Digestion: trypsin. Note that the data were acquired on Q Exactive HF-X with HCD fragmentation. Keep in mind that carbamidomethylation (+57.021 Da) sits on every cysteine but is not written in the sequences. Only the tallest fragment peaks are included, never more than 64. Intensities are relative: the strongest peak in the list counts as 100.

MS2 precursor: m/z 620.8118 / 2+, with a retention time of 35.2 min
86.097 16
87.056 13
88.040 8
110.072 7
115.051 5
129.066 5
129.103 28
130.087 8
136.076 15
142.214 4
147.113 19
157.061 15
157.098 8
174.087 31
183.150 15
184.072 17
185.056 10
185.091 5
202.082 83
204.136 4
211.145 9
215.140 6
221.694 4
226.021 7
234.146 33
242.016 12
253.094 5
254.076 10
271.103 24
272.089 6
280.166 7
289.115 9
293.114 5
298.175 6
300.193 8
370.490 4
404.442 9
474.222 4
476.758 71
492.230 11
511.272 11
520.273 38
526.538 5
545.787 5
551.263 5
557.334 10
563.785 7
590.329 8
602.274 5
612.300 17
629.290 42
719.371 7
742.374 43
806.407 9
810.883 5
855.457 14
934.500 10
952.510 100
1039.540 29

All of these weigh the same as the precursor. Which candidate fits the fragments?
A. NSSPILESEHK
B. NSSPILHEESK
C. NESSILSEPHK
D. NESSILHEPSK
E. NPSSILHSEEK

Candidate B.

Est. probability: 99%
What each peak is: {"Imm-L/I": 86.097, "a1": 87.056, "Imm-H": 110.072, "y1-18": 129.103, "y1-17": 130.087, "y1": 147.113, "internal SP-28": 157.098, "a2": 174.087, "internal PI-28": 183.150, "b2-18": 184.072, "b2-17": 185.056, "internal SP": 185.091, "b2": 202.082, "internal PI": 211.145, "y2": 234.146, "b3-18": 271.103, "b3-17": 272.089, "internal SPI-18": 280.166, "b3": 289.115, "internal SPI": 298.175, "y4-18": 474.222, "y8^2+": 476.758, "y4": 492.230, "y9-18^2+": 511.272, "y9^2+": 520.273, "y10^2+": 563.785, "internal PILHE": 590.329, "precursor-17^2+": 612.300, "y5": 629.290, "internal PILHEE": 719.371, "y6": 742.374, "y7": 855.457, "y8-18": 934.500, "y8": 952.510, "y9": 1039.540}